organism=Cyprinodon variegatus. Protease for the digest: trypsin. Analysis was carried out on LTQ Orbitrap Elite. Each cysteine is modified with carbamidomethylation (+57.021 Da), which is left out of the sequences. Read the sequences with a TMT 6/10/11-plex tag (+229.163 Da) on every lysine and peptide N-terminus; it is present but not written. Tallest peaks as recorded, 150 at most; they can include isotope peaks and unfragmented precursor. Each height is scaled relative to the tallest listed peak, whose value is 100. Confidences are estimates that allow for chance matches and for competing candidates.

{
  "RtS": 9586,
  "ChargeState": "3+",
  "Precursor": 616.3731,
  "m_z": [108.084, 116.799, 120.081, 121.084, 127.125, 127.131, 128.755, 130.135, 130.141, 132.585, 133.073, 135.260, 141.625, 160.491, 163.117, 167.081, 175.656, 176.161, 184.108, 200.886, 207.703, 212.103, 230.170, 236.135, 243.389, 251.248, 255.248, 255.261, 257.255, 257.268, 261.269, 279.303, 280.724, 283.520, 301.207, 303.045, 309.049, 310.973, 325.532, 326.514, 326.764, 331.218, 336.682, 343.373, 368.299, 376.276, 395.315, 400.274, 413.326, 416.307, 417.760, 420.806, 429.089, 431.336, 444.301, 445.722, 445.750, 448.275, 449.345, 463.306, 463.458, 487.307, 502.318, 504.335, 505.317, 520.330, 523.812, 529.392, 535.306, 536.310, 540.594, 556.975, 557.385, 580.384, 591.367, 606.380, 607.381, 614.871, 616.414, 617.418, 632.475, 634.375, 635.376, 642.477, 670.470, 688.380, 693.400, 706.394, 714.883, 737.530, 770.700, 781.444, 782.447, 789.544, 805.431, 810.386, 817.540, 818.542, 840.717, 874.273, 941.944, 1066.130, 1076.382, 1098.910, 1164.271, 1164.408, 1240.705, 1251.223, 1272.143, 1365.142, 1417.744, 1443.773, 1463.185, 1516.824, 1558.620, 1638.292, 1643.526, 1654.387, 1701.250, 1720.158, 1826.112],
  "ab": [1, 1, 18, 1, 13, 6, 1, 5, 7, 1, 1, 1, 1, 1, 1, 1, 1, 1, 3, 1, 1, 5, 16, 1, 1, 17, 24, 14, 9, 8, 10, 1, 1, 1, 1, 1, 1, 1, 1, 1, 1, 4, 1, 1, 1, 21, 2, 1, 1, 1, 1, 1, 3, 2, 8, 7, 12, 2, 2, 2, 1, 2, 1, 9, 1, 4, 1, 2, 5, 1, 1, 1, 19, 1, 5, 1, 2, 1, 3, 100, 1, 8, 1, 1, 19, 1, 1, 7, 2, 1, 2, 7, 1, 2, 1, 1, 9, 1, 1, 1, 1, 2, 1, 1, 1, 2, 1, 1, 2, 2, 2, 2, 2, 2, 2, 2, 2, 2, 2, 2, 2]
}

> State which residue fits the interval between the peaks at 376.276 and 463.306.
Taking the difference yields 87.030, in agreement with serine (S), residue mass 87.032.

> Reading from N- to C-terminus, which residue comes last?
Lysine, i.e. K.

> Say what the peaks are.
376.276  y1 +K
463.306  y2 +S
520.330  y3 +G
591.367  y4 +A
706.394  y5 +D
331.218  b1 +T
444.301  b2 +L
557.385  b3 +I
670.470  b4 +L
817.540  b5 +F
502.318  y3-18
688.380  y5-18
693.400  y11-18^2+
416.307  a2
529.392  a3
642.477  a4
789.544  a5
120.081  imm F
230.170  tag ion
127.125  reporter ion
127.131  reporter ion
130.135  reporter ion
130.141  reporter ion
121.084  imm F 13C
818.542  b5 13C

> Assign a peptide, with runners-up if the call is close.
1. TLILFPNIDAGSK	99%

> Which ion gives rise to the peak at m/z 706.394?
That peak, m/z 706.394, is y5: the last 5 residues (DAGSK), charge 1+.

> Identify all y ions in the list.
y1, y2, y3, y4 and y5.

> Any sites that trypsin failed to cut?
None were missed.